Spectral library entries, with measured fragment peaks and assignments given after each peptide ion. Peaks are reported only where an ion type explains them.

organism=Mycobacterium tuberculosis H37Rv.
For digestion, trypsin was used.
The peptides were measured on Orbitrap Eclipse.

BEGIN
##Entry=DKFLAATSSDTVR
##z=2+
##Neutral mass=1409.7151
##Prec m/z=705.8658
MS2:
120.0806 = 0.19 "imm(F)"
175.1187 = 0.68 "y1"
226.1193 = 0.28 "b2-18"
244.1306 = 0.23 "b2"
391.1979 = 0.33 "b3"
765.3732 = 0.34 "y7"
836.4130 = 0.73 "y8"
907.4504 = 1.00 "y9"
1020.5357 = 0.71 "y10"
1167.6013 = 0.58 "y11"
END
Probability correct: 0.99